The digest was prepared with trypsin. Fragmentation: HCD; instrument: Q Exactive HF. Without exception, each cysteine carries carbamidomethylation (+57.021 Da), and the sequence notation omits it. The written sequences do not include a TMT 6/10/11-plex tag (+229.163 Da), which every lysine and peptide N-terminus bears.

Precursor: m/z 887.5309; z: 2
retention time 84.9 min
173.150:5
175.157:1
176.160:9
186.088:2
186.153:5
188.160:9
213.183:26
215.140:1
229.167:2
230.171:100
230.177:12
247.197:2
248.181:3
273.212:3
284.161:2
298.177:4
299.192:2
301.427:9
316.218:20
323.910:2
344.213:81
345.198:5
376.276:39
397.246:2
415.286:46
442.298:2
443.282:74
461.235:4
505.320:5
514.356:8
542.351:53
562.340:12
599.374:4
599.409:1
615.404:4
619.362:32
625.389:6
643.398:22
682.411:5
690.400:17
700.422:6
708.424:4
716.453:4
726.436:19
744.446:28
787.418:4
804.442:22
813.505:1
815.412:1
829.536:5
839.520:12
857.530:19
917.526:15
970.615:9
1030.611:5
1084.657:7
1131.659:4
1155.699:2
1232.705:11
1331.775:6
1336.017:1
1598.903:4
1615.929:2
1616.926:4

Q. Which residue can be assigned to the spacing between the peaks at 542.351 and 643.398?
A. A residue mass of 101.048, that of threonine (T), matches the observed gap of 101.047.

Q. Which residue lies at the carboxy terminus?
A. It is lysine (K).

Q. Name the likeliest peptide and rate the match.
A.
- NVVTTLLNAGGEK	0.99

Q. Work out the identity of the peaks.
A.
| m/z | ion |
|---|---|
| 186.088 | int. NA |
| 215.140 | int. TL |
| 230.171 | whole tag |
| 316.218 | a1 |
| 344.213 | b1 |
| 376.276 | y1 |
| 415.286 | a2 |
| 443.282 | b2 |
| 505.320 | y2 |
| 514.356 | a3 |
| 542.351 | b3 |
| 562.340 | y3 |
| 615.404 | a4 |
| 619.362 | y4 |
| 625.389 | b4-H2O |
| 643.398 | b4 |
| 690.400 | y5 |
| 716.453 | a5 |
| 726.436 | b5-H2O |
| 744.446 | b5 |
| 787.418 | y6-NH3 |
| 804.442 | y6 |
| 829.536 | a6 |
| 839.520 | b6-H2O |
| 857.530 | b6 |
| 917.526 | y7 |
| 970.615 | b7 |
| 1030.611 | y8 |
| 1084.657 | b8 |
| 1131.659 | y9 |
| 1155.699 | b9 |
| 1232.705 | y10 |
| 1331.775 | y11 |

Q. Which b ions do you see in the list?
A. b1, b2, b3, b4, b5, b6, b7, b8 and b9.

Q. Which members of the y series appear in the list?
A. y1, y2, y3, y4, y5, y6, y7, y8, y9, y10 and y11.